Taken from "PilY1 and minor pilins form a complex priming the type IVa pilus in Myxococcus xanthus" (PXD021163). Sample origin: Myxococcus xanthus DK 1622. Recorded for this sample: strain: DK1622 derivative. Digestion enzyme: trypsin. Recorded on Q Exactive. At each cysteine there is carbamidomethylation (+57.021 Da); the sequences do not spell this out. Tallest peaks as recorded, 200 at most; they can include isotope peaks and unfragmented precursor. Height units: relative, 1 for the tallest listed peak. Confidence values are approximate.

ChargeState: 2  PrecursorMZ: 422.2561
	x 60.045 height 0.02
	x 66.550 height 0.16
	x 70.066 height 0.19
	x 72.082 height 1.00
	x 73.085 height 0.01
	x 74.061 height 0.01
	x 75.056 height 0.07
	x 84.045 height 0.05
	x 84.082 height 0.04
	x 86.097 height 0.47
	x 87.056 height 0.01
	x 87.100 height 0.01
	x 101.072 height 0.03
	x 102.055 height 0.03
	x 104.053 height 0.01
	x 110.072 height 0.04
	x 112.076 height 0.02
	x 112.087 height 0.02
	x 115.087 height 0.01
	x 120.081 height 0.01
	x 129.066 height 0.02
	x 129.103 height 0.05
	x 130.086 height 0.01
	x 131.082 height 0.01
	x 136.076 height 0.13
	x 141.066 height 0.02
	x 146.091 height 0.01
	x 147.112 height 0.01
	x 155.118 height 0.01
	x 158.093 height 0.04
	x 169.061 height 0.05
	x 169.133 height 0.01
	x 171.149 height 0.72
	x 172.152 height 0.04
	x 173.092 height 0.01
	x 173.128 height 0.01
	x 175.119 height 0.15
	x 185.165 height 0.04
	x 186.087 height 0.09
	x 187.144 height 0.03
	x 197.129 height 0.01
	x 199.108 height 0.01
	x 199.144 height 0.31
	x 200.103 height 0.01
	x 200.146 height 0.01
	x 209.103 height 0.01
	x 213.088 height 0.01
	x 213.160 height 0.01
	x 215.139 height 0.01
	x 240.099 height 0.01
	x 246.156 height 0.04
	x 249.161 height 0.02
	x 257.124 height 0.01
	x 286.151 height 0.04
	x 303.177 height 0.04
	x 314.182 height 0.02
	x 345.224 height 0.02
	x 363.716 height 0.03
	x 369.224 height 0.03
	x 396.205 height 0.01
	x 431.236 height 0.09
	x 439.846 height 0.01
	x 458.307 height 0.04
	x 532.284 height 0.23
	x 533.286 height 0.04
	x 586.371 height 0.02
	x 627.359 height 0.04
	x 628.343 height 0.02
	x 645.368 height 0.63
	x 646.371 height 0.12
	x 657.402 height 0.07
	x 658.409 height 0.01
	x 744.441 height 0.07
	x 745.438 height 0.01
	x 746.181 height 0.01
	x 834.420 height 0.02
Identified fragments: [(175.119, "y1"), (303.177, "y2"), (431.236, "y3"), (532.284, "y4"), (645.368, "y5"), (744.441, "y6"), (199.144, "b2"), (158.093, "y1-NH3"), (286.151, "y2-NH3"), (627.359, "y5-H2O"), (628.343, "y5-NH3"), (314.182, "y5-H2O++"), (363.716, "y6-H2O++"), (171.149, "a2"), (185.165, "internal VL-CO"), (187.144, "internal LT-CO"), (197.129, "internal LT-H2O"), (213.160, "internal VL"), (215.139, "internal LT"), (257.124, "internal QQ"), (72.082, "imm. V"), (74.061, "imm. T"), (84.045, "imm. Q-NH3"), (86.097, "imm. L/I"), (101.072, "imm. Q"), (112.087, "imm. R-NH3"), (73.085, "imm. V isotope"), (87.100, "imm. L/I isotope"), (172.152, "a2 isotope"), (200.146, "b2 isotope"), (533.286, "y4 isotope"), (646.371, "y5 isotope"), (745.438, "y6 isotope")]
Sequence: VVLTQQR (99%)
Matched intensity: 76% | Bonds covered: 6 of 6 | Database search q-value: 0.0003 | From protein: Aminopeptidase (MXAN_7158, Q1CWF2) | Taxon: Myxococcus xanthus | Observed mass: 842.498 Da